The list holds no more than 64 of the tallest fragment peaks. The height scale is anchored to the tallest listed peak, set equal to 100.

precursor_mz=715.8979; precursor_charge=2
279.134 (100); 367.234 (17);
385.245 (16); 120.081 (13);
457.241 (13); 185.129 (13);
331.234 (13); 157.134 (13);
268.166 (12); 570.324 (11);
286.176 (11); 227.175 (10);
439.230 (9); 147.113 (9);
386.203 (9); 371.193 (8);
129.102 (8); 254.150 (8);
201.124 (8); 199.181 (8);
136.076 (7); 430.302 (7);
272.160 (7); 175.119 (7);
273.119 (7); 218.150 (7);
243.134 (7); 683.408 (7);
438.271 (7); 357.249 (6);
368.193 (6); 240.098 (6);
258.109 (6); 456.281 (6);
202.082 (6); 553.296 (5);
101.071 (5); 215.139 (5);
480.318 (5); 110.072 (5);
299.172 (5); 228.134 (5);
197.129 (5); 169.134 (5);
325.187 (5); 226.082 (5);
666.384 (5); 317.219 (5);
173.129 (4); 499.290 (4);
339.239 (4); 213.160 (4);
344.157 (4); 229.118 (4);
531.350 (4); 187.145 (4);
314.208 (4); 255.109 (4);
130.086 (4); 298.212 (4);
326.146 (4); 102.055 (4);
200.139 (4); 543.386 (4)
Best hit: AINSAILLEQVPY (99%)
Calculated monoisotopic mass: 1429.7817 Da
Precursor error: -0.3 ppm
Cleavages seen: 7 of 12
Termini: one end was not made by the enzyme
Order taken from the database: A1-I2, L8-V11, P12-Y13
Peak assignments:
| m/z | ion |
|---|---|
| 279.13 | y2 |
| 385.25 | internal SAIL |
| 457.24 | b5 |
| 185.13 | b2 |
| 157.13 | a2 |
| 570.32 | b6 |
| 439.23 | b5-H2O |
| 386.20 | b4 |
| 371.19 | internal LEQ |
| 254.15 | internal SAI-H2O |
| 136.08 | immonium Y |
| 272.16 | internal SAI |
| 273.12 | internal NSA |
| 683.41 | b7 |
| 368.19 | b4-H2O |
| 553.30 | b6-NH3 |
| 101.07 | immonium Q |
| 299.17 | b3 |
| 325.19 | internal QVP |
| 666.38 | b7-NH3 |
| 255.11 | internal NSA-H2O |
| 298.21 | internal AIL |
| 102.06 | immonium E |

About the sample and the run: Species: Staphylococcus aureus. Conditions of this sample: strain: SA191REV (sequence type 239); material: cells; medium: LB. The protein sample was treated with trypsin for digestion. The peptides were measured on Q Exactive HF.